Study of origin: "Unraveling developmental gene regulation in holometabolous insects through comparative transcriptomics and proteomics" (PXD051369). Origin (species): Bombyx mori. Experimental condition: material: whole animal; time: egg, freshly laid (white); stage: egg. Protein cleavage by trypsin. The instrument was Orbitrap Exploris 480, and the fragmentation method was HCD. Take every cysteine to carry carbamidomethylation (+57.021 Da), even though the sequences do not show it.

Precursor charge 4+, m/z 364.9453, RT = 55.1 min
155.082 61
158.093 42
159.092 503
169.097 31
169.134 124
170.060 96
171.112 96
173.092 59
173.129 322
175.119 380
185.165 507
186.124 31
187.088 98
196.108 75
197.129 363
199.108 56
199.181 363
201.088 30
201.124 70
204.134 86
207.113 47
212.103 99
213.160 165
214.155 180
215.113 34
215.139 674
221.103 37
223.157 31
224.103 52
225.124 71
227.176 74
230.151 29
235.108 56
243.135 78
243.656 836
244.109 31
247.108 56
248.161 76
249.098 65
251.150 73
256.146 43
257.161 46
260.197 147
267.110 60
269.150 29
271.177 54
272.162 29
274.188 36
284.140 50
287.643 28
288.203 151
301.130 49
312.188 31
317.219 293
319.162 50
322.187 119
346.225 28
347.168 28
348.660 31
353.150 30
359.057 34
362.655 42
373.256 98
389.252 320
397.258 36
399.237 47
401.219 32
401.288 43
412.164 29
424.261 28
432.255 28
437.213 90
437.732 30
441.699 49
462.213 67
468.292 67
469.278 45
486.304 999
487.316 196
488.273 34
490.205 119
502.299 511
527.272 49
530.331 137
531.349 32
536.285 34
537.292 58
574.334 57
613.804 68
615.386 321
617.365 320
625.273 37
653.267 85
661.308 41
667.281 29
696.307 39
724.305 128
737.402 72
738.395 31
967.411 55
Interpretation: VIGSPEHYAWGIK, highly likely
Theoretical neutral mass: 1455.7510 Da
Error: +0.7 ppm
Explained intensity: 15%
Order not shown by the fragments: V1-I2, G3-E6, A9-W10, I12-K13
Peak identities: 260.20 = y2, 317.22 = y3, 574.33 = y5, 737.40 = y6, 437.73 = y7(2+), 213.16 = b2, 613.80 = y11-H2O(2+), 185.17 = a2, 159.09 = imm W